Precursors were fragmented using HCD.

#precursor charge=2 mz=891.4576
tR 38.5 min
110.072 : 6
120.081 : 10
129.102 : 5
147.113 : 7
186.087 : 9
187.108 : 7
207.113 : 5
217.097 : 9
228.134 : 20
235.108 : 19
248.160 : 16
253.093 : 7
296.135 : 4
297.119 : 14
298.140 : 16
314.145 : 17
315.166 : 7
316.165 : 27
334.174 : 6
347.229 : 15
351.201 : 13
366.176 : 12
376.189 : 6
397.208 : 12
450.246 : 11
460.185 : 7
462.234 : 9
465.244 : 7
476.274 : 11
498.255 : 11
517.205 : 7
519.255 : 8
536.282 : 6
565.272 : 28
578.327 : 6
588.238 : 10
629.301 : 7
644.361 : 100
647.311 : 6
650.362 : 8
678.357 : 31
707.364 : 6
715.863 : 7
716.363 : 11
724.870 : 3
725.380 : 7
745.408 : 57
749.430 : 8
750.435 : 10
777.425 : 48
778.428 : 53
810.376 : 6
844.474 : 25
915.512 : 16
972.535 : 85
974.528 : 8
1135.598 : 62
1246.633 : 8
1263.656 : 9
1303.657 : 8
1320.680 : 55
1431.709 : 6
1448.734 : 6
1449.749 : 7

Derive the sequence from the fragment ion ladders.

The precursor ion at m/z 891.4576 carries charge 2+, so its neutral mass is 1780.901 Da.

y ions in order from the C-terminus, measured from water plus a proton (19.018):
y1 147.113: +128.095 = K
y2 248.160: +101.047 = T
y3 347.229: +99.069 = V
y4 476.274: +129.045 = E
y6 644.361: +168.087 = a mass that would fit A + P
y7 745.408: +101.047 = T
y8 844.474: +99.066 = V
y9 915.512: +71.038 = A
y10 972.535: +57.023 = G
y11 1135.598: +163.063 = Y
y12 1263.656: +128.058 = Q
y13 1320.680: +57.024 = G
y14 1448.734: +128.054 = Q
Delta (MH+ - last y): 333.17 = a gap (residues unknown)

b ladder, read from the N-terminal end, beginning with a proton (1.007):
b2 235.108: +234.101 = a mass that would fit A + Y, or F + S, or H + P
b3 334.174: +99.066 = V
b4 462.234: +128.060 = Q
b5 519.255: +57.021 = G
b6 647.311: +128.056 = Q
b7 810.376: +163.065 = Y

Partial sequence: {234.101}VQGQYGAVT{168.087}EVTK.

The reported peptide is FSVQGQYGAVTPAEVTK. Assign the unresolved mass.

FS accounts for the 234.101 gap (calc. 234.100).
PA accounts for the 168.087 gap (calc. 168.090).
The whole peptide comes to 1780.900 Da, against 1780.901 measured.

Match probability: 0.99
Annotated peaks: immonium F 120.081, y1-18 129.102, y1 147.113, int. QG 186.087, int. SV 187.108, a2 207.113, b2-18 217.097, int. VQ 228.134, b2 235.108, y2 248.160, int. PAE 298.140, int. QGQ 314.145, int. SVQ 315.166, b3-18 316.165, b3 334.174, y3 347.229, int. PAEV 397.208, b4 462.234, y4 476.274, int. PAEVT 498.255, b5 519.255, b6-18 629.301, y6 644.361, b6 647.311, y14-18^2 715.863, y14-17^2 716.363, y14^2 724.870, y7 745.408, b7 810.376, y8 844.474, y9 915.512, y10 972.535, y11 1135.598, y12-17 1246.633, y12 1263.656, y13-17 1303.657, y13 1320.680, y14-17 1431.709, y14 1448.734, y14 M+1 1449.749